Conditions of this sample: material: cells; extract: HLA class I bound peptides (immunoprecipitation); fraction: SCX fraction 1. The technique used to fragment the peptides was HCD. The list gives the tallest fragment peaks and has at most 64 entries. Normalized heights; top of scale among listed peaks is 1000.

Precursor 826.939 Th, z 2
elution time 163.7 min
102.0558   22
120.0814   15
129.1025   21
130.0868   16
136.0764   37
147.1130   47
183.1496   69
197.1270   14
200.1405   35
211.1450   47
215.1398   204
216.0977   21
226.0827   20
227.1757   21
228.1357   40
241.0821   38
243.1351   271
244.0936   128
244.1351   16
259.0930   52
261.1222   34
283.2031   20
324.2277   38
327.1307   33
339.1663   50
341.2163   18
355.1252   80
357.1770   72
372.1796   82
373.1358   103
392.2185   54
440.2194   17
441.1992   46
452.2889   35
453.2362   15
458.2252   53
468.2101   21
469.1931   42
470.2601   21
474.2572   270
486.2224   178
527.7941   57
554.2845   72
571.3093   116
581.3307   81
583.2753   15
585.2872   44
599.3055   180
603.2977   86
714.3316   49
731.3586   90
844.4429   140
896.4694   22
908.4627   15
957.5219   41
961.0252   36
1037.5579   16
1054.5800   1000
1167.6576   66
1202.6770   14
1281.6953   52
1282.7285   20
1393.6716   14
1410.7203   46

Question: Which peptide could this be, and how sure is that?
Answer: LEENLPILQQ(deam)PTEK
Reliability: 98%
Close rivals: none

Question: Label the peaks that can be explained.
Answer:
y9: 1054.58
b2: 243.14
y4: 474.26
a2: 215.14
b5: 599.31
b4: 486.22
y7: 844.44
int(EN): 244.09
a5: 571.31
int(EEN): 373.14
y6: 731.36
y5: 603.30
b3: 372.18
int(PILQQ(deam)): 581.33
int(EEN-H2O): 355.13
int(ENL): 357.18
int(LP-CO): 183.15
y10: 1167.66
y9 2+: 527.79
a4: 458.23
int(EE): 259.09
y11: 1281.70
int(ENL-H2O): 339.17
y6-NH3: 714.33
int(LP): 211.15
y1: 147.11
y5-H2O: 585.29
b4-NH3: 469.19
y8: 957.52
int(NL): 228.14
int(EE-H2O): 241.08
int(LPI): 324.23
int(PILQ): 452.29
int(NL-CO): 200.14
immonium E: 102.06
int(IL): 227.18
b4-H2O: 468.21
y1-H2O: 129.10
int(EN-CO): 216.10
y8-H2O 2+: 470.26
int(EN-H2O): 226.08
y1-NH3: 130.09
y9-NH3: 1037.56

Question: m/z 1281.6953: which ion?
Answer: Ion: y11. m/z: 1281.6953. Corresponds to the last 11 residues (NLPILQQPTEK), charge 1+.

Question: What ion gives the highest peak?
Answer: What appears at m/z 1054.5800 is y9, namely the last 9 residues (PILQQPTEK), charge 1+.

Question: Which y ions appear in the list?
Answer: y1, y4, y5, y6, y7, y8, y9, y10 and y11.

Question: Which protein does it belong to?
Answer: Perilipin-3 (PLIN3, O60664), residues 103 to 116.